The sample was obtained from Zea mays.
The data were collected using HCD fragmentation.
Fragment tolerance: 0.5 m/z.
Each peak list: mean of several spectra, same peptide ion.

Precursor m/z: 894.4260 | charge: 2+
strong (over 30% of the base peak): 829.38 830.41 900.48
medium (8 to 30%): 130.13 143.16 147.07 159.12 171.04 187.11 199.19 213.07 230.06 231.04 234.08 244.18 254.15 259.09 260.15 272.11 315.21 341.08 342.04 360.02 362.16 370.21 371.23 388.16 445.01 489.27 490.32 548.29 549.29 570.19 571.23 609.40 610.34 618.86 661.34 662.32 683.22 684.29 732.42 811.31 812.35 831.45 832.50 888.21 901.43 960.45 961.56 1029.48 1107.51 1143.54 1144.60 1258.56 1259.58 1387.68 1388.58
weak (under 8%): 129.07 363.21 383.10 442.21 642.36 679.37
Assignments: 129.07 [y(1)-H2O]; 143.16 [a(2)]; 147.07 [y(1)]; 159.12 [imm(W)]; 171.04 [b(2)]; 244.18 [a(3)]; 254.15 [b(3)-H2O]; 260.15 [y(2)]; 272.11 [b(3)]; 370.21 [y(3)-H2O]; 371.23 [y(3)-NH3]; 383.10 [b(4)-H2O]; 388.16 [y(3)]; 489.27 [y(4)]; 490.32 [y(4) isotope]; 732.42 [y(6)]; 829.38 [y(7)]; 830.41 [y(7) isotope]; 888.21 [b(8)]; 900.48 [y(8)]; 901.43 [y(8) isotope]; 1029.48 [y(9)]; 1143.54 [y(10)]; 1258.56 [y(11)]; 1259.58 [y(11) isotope]; 1387.68 [y(12)]; 1388.58 [y(12) isotope]
Rank 1: GITEEDNEAPGWTQLK
Confidence: almost certain
Theoretical neutral mass: 1786.8374 Da; Matched intensity: 53%; Backbone bonds with an ion: 13 of 15; Order taken from the database: G1-I2, G11-W12